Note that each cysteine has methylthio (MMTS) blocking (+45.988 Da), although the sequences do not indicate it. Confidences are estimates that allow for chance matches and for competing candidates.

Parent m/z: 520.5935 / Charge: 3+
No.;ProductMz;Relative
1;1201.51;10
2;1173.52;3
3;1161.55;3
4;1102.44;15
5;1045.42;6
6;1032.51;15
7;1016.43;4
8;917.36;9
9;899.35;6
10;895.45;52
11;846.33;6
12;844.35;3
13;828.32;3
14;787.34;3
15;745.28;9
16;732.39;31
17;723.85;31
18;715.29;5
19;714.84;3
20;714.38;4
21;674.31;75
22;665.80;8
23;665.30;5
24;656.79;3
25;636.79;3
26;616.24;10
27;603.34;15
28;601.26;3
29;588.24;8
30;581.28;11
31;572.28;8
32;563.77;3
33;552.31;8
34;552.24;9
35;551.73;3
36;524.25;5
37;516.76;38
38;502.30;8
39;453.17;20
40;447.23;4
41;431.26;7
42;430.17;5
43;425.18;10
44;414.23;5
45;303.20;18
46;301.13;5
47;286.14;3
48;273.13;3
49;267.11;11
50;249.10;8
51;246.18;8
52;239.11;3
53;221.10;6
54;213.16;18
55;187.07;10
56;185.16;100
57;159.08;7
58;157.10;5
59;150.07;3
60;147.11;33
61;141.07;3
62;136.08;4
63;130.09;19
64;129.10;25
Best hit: IVGEEHYETAQGVK
Posterior probability: 99%
Mods: none | Elemental formula: C68H106N18O24 | Precursor error: -2.6 ppm | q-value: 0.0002 | Species: Marchantia polymorpha | Precursor neutral mass: 1558.759 Da | Cleavage: one end was not made by the enzyme | Residues whose order the peaks leave open: G3-E4
What each peak is:
ion	m/z
y1	147.11
y2	246.18
y3	303.20
y4	431.26
y5	502.30
y6	603.34
y7	732.39
y8	895.45
y9	1032.51
y9++	516.76
y10	1161.55
y10++	581.28
y12++	674.31
y13++	723.85
b2	213.16
y1-H2O	129.10
y1-NH3	130.09
y4-NH3	414.23
y7-H2O	714.38
y10-H2O++	572.28
y11-H2O++	636.79
y12-H2O++	665.30
y12-NH3++	665.80
y13-H2O++	714.84
a2	185.16
int VG	157.10
int GE-CO	159.08
int GE	187.07
int EH-CO	239.11
int EH-H2O	249.10
int EH	267.11
int HY-CO	273.13
int VGE	286.14
int HY	301.13
int EHY	430.17
int GEEH	453.17
imm Y	136.08

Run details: Organism: Marchantia polymorpha. The digesting enzyme was trypsin. The peptide ions were fragmented by HCD; the mass spectrometer was Orbitrap Exploris 480.